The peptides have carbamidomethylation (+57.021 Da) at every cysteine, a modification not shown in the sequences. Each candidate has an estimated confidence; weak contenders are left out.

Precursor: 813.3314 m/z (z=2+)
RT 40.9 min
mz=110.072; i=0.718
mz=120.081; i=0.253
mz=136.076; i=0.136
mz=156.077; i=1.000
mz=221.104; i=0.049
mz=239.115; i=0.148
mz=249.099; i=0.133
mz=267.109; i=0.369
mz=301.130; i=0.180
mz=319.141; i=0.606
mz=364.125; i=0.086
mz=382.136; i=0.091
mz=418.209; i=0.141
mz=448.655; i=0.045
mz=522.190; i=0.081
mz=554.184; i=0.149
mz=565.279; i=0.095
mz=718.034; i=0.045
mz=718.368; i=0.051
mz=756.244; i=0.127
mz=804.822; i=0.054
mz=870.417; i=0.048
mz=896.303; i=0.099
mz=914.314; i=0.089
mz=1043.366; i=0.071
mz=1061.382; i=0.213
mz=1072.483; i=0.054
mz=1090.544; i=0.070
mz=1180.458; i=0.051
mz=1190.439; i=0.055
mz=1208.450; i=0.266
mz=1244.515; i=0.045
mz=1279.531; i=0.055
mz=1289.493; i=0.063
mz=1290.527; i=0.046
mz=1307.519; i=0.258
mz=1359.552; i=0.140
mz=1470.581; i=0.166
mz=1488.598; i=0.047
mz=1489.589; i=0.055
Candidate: HEDGDSN[+0.9840]GTFFVYH
Certainty: secure
Chemical formula: C72H92N18O26
Calculated mass: 1624.6430 Da
Taxon: Homo sapiens
Precursor neutral mass: 1624.648 Da
Annotation: {"y1": 156.077, "immonium H": 110.072, "y2": 319.141, "b2": 267.109, "b11": 1208.450, "b12": 1307.519, "immonium F": 120.081, "b10": 1061.382, "y2-H2O": 301.130, "b13": 1470.581, "b5": 554.184, "a2": 239.115, "y3": 418.209, "y12": 1359.552, "immonium Y": 136.076, "b2-H2O": 249.099, "b7": 756.244, "b9-H2O": 896.303, "y4": 565.279, "b3": 382.136, "b9": 914.314, "b3-H2O": 364.125, "b10-H2O++": 522.190, "b10-H2O": 1043.366, "y13 13C": 1489.589, "b11-H2O": 1190.439, "a12": 1279.531, "prec-NH3++": 804.822, "y9": 1072.483, "a11": 1180.458, "y7": 870.417, "y13": 1488.598, "y11": 1244.515, "b9-H2O++": 448.655}

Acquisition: Species: Homo sapiens. Which fragmentation method? HCD.